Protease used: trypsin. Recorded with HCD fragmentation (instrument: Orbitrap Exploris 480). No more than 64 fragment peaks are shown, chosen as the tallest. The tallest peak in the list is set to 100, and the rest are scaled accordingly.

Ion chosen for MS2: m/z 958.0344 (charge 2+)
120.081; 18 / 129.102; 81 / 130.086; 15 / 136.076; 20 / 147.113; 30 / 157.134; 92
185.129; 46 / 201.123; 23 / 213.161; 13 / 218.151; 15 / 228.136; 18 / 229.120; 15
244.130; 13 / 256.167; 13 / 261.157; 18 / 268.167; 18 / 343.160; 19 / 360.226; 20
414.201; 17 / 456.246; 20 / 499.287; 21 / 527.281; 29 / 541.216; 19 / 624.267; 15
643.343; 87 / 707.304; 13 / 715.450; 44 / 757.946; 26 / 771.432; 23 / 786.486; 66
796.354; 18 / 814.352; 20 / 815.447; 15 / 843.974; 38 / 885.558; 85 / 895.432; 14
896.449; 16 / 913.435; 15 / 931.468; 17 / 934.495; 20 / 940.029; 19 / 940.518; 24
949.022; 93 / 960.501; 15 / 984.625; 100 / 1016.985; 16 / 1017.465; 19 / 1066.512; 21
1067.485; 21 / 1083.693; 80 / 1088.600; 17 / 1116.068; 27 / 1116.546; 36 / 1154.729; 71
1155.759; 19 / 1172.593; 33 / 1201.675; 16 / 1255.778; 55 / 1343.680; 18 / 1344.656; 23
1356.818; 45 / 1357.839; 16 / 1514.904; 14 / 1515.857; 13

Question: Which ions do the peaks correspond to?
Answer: {"129.10": "y1-H2O", "130.09": "y1-NH3", "147.11": "y1", "201.12": "a2", "228.14": "int. VAG", "229.12": "b2", "715.45": "y6", "757.95": "y15 2+", "786.49": "y7", "814.35": "b9-H2O", "843.97": "y17 2+", "885.56": "y8", "913.44": "b10-H2O", "949.02": "parent-H2O 2+", "984.63": "y9", "1083.69": "y10", "1154.73": "y11", "1255.78": "y12", "1356.82": "y13", "1514.90": "y15"}

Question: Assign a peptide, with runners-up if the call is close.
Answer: EVGDGTTTAVVVAGELLRK
Confidence: 99%
Further peaks fit a co-eluting peptide: AIADGVIVVDKTMSSGFNMYKPADVNK [z=3] - b2 185.13, b3 256.17, y2 261.16, y3 360.23, b6 527.28, y6 643.34